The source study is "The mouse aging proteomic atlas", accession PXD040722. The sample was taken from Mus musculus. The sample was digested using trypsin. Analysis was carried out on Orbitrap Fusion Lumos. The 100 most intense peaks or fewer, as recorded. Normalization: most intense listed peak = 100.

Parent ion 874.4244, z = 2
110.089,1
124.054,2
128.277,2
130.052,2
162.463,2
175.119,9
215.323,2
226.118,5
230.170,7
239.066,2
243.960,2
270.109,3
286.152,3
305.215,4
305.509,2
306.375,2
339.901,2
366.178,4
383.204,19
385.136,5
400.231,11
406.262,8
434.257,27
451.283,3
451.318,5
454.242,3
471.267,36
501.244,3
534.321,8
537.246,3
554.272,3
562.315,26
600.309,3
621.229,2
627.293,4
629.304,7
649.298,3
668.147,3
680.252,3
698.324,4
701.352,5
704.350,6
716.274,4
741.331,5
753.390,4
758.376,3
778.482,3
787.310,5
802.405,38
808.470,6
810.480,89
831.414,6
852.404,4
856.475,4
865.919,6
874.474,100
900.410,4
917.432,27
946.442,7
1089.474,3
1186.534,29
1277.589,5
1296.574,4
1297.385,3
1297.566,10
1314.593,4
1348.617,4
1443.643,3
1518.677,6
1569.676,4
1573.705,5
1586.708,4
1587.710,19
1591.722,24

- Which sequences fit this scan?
  1. (tmtpro)-EQPGDDTTEAPQR - 0.99

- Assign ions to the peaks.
  175.119 y1, 226.118 QP internal, 270.109 PGD internal, 286.152 y2-NH3, 305.215 tag ion, 383.204 y3-NH3, 385.136 PGDD internal, 400.231 y3, 406.262 a1, 434.257 b1, 454.242 y4-NH3, 471.267 y4, 534.321 a2, 562.315 b2, 600.309 y5, 701.352 y6, 802.405 y7, 831.414 b5, 865.919 p-NH3++, 900.410 y8-NH3, 917.432 y8, 946.442 b6, 1089.474 y10, 1186.534 y11, 1277.589 b9, 1296.574 y12-H2O, 1297.566 y12-NH3, 1314.593 y12, 1348.617 b10

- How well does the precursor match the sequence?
  Error in ppm: -0.2 (calculated m/z 874.4245).

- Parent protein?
  Protein OS-9 (Os9, Q8K2C7), residues 384 to 396.

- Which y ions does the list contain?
  y1, y3, y4, y5, y6, y7, y8, y10, y11 and y12.